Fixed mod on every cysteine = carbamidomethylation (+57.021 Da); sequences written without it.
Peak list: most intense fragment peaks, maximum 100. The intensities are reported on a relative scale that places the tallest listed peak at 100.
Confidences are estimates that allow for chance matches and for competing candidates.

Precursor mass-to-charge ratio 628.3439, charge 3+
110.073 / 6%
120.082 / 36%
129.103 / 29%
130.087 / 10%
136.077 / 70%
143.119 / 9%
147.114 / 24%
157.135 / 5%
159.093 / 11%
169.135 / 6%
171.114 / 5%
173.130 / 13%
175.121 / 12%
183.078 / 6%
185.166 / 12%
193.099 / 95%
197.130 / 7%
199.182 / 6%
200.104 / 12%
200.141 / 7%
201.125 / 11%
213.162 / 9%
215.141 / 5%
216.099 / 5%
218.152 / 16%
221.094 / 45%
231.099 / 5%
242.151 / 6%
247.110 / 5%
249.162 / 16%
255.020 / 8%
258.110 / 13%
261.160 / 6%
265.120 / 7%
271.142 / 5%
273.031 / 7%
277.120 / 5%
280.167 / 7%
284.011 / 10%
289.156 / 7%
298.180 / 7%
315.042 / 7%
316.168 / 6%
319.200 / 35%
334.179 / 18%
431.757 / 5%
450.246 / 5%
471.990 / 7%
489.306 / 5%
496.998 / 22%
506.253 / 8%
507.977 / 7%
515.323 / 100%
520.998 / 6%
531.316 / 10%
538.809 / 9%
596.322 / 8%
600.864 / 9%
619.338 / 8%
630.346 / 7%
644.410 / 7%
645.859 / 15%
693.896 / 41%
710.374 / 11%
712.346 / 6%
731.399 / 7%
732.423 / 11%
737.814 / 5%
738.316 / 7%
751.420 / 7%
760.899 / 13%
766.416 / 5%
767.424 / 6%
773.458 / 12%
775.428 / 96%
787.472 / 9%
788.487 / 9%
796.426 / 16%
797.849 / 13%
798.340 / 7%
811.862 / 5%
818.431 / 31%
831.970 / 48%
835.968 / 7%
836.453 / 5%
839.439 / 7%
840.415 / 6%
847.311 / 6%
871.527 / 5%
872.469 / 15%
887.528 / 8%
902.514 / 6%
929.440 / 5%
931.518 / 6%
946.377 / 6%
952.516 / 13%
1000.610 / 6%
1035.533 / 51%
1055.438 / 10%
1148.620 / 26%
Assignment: GYIYWRLLSTDPVTAK
Confidence: 0.99
Lower-ranked matches: n/a
Modified residues: none
Formula: C89H135N21O24
Monoisotopic mass: 1881.9989 Da
Precursor mass error: +5.8 ppm
Backbone bonds with an ion: 11 of 15
Protein's organism: Homo sapiens
Neutral mass: 1882.010 Da
Stretches of unproven order: G1-Y2, W5-L7, P12-V13
Fragment matches: 147.114 [y1+], 218.152 [y2+], 319.200 [y3+], 515.323 [y5+], 630.346 [y6+], 731.399 [y7+], 818.431 [y8+], 931.518 [y9+], 693.896 [y12++], 775.428 [y13++], 831.970 [y14++], 221.094 [b2+], 334.179 [b3+], 952.516 [b7+], 129.103 [y1-H2O+], 130.087 [y1-NH3+], 200.141 [y2-H2O+], 201.125 [y2-NH3+], 249.162 [y5-H2O++], 766.416 [y13-H2O++], 316.168 [b3-H2O+], 193.099 [a2+], 169.135 [PV-CO internal], 197.130 [PV internal], 280.167 [PVT-H2O internal], 298.180 [PVT internal], 506.253 [YWR internal], 619.338 [IYWR internal], 136.077 [immonium Y], 159.093 [immonium W]

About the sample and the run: Taxonomy: Homo sapiens. Protein cleavage by trypsin. The peptide ions were fragmented by HCD.